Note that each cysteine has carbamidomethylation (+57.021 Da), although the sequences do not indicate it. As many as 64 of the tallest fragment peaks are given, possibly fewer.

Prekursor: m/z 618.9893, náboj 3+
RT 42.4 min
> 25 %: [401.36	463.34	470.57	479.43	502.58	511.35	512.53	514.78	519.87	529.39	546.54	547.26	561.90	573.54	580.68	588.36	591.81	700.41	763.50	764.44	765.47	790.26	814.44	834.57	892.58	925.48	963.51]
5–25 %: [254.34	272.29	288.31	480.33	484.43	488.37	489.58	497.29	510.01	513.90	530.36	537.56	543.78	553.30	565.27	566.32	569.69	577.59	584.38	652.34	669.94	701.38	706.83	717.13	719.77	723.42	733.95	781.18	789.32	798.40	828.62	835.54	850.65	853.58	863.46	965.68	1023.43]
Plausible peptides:
#1 RPSM[+15.9949]FEKEAYAQILR (confidence 99%)
Chemical formula: C82H131N23O24S
Calculated monoisotopic mass: 1853.9458 Da
Backbone bonds with an ion: 9 of 14
Peak assignments: 254.34 b2, 288.31 y2, 401.36 y3, 488.37 b4, 511.35 b8 2+ or y4-H2O, 529.39 y4, 530.36 y4 isotope, 546.54 y9 2+, 763.50 y6, 764.44 b6, 765.47 b6 isotope, 834.57 y7, 835.54 y7 isotope, 892.58 b7, 963.51 y8

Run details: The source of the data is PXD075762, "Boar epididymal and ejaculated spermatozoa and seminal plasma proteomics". The sample was taken from Sus scrofa domesticus. Sample conditions: strain: Pietrain; material: epididymal spermatozoa; health: mature fertile; fraction: gel band 14; extract: SDS extraction, SDS-PAGE in-gel tryptic digest. Digestion protease: trypsin. Run on LTQ Orbitrap Velos, fragmented with CID. Fragment m/z values are accurate only to about 0.5.